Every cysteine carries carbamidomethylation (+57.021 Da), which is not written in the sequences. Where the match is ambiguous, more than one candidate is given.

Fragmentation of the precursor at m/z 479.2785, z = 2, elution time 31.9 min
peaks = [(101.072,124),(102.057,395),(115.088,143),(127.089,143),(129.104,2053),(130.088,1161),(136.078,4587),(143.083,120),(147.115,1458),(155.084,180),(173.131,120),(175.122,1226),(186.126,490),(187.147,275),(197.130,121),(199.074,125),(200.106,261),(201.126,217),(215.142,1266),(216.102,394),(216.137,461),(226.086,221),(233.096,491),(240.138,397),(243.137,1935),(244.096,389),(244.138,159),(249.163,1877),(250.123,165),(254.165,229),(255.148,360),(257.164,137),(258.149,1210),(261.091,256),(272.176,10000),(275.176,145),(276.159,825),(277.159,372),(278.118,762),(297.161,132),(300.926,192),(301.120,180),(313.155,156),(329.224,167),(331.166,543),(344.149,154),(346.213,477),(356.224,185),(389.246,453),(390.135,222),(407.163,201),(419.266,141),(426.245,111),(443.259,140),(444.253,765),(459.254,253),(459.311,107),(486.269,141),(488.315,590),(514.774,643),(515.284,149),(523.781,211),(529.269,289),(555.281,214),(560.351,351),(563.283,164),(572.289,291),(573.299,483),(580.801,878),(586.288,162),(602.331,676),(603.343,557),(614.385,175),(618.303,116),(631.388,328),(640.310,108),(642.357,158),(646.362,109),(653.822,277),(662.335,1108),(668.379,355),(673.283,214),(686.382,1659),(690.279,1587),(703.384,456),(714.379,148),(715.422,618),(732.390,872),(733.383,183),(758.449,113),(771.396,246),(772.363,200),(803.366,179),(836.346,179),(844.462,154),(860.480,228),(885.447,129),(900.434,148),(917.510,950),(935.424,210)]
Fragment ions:
102.06 imm. E
175.12 y1
215.14 a2
243.14 b2
254.17 y2-H2O
255.15 y2-NH3
272.18 y2
313.16 SKD-H2O internal
329.22 ISK internal
331.17 SKD internal
356.22 b3
443.26 b4
444.25 ISKD internal
602.33 y5
668.38 b6-H2O
686.38 b6
715.42 y6
844.46 y7
Best hit: IEISKDPR, 0.98
PTMs: none; Formula: C41H72N12O14; Monoisotopic mass: 956.5291 Da; Mass error: +13.9 ppm; Peptide ends: one end was not made by the enzyme

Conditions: Recorded for this sample: material: bacterial cells; medium: meat simulation medium; time: exponential growth phase. Proteolysis was carried out with trypsin. MS2 spectra: HCD, acquired on Q Exactive HF-X.